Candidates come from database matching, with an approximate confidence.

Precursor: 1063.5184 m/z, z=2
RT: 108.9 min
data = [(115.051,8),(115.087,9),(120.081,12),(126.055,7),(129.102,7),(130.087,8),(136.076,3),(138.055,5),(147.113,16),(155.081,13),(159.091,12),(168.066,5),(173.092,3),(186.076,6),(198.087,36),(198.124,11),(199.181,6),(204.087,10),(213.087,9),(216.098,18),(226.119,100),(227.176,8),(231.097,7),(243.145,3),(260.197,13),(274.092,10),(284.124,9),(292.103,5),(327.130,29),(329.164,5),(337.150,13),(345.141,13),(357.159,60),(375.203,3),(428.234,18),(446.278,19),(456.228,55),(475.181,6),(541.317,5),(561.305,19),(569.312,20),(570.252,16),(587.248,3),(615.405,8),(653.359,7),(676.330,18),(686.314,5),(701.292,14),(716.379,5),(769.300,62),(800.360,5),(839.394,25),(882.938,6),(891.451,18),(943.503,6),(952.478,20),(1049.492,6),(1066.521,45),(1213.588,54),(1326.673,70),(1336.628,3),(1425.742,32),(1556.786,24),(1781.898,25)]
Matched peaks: {"y(1) +K": 147.113, "y(2) +L": 260.197, "y(3) +W": 446.278, "y(4) +D": 561.305, "y(5) +D": 676.330, "y(6) +Y": 839.394, "y(7) +L": 952.478, "y(8) +N": 1066.521, "y(9) +F": 1213.588, "y(10) +L": 1326.673, "y(11) +V": 1425.742, "y(12) +M": 1556.786, "y(14) +PQ": 1781.898, "y(14)++": 891.451, "b(1) +(+43.01)-A": 115.051, "b(2) +T": 216.098, "b(3) +E": 345.141, "b(5) +PQ": 570.252, "b(6) +M": 701.292, "b(7) +V": 800.360, "y(1)-H2O": 129.102, "y(1)-NH3": 130.087, "y(8)-NH3": 1049.492, "y(14)-NH3++": 882.938, "b(2)-H2O": 198.087, "b(3)-H2O": 327.130, "internal PQ-CO": 198.124, "internal TE-H2O": 213.087, "internal PQ": 226.119, "internal TE": 231.097, "internal PQM": 357.159, "internal LFN": 375.203, "internal PQMV": 456.228, "internal PQMVL": 569.312, "internal PQMVLF": 716.379, "imm. F": 120.081, "imm. Y": 136.076, "imm. W": 159.091}
Potential peptides:
  (+43.01)-ATEPQMVLFNLYDDWLK - 0.99
Mods: carbamylation on the N-terminus
Precursor mass error: +1.5 ppm
Share of listed intensity explained: 78%
Backbone bonds with an ion: 15 of 16
Taxon: Homo sapiens

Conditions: Derived from Homo sapiens. Sample conditions: material: bladder tissue; method: LC-MS/MS, Q Exactive HF. The proteins were cleaved with trypsin. The fragments were produced by HCD.